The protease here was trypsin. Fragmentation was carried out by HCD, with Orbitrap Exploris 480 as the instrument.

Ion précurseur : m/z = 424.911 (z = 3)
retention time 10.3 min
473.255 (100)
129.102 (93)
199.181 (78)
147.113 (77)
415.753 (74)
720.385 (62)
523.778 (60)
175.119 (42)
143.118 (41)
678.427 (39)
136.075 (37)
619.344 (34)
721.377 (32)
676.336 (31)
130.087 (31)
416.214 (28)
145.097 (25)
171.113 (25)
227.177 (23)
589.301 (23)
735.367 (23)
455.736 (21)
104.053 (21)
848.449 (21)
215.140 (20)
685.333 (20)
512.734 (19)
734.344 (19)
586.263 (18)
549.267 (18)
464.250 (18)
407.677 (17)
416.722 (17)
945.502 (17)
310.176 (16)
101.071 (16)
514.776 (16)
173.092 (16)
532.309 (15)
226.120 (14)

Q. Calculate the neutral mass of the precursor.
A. Using (m/z − 1.00728) × 3, the mass is 1271.711 Da.

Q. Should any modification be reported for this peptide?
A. No modifications to list.

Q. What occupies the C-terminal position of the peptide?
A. Lysine, K.

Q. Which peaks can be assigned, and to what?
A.
147.113 y1
532.309 y5
619.344 y6
310.176 y6++
720.385 y7
848.449 y8
945.502 y9
473.255 y9++
523.778 y10++
227.177 b2
129.102 y1-H2O
130.087 y1-NH3
416.214 y8-NH3++
464.250 y9-H2O++
514.776 y10-H2O++
199.181 a2
215.140 int IT
226.120 int PQ
101.071 imm(Q)

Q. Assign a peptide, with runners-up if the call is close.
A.
1. LITPQTSAEGKK	99%